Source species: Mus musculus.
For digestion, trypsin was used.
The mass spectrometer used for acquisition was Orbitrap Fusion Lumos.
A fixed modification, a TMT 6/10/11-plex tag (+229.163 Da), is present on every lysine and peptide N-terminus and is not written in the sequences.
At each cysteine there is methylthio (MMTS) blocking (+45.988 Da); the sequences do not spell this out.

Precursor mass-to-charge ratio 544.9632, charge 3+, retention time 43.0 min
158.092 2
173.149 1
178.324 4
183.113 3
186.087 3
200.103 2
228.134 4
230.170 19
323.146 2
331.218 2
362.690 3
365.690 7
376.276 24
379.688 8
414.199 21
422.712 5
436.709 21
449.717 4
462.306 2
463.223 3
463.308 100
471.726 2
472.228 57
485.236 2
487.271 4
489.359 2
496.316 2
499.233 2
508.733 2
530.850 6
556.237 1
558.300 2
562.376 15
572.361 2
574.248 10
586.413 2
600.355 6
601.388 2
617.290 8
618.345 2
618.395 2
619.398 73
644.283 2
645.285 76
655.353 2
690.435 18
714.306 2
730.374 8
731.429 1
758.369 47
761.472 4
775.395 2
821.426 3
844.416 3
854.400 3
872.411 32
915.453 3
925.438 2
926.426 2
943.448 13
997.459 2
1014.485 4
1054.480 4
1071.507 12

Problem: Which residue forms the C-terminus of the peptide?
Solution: Lysine, K.

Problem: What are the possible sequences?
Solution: TY[+79.9663]ALNAAGVSK - confident

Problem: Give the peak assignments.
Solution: 463.308 [y2+]; 645.285 [b3+]; 619.398 [y4+]; 758.369 [b4+]; 872.411 [b5+]; 376.276 [y1+]; 230.170 [whole tag]; 690.435 [y5+]; 562.376 [y3+]; 943.448 [b6+]; 1071.507 [b8+]; 574.248 [b2+]; 617.290 [a3+]; 730.374 [a4+]; 1014.485 [b7+]; 228.134 [int(LN)]; 1054.480 [b8-NH3+]; 761.472 [y6+]; 915.453 [a6+]; 844.416 [a5+]; 186.087 [int(NA)]; 854.400 [b5-H2O+]; 601.388 [y4-H2O+]; 158.092 [int(NA-CO)]; 331.218 [b1+]; 997.459 [b7-NH3+]; 925.438 [b6-H2O+]; 200.103 [int(AAG)]; 926.426 [b6-NH3+]; 556.237 [b2-H2O+]

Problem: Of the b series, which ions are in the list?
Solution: b1, b2, b3, b4, b5, b6, b7 and b8.

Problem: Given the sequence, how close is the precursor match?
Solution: The calculated m/z is 544.9636, so the error is -0.7 ppm.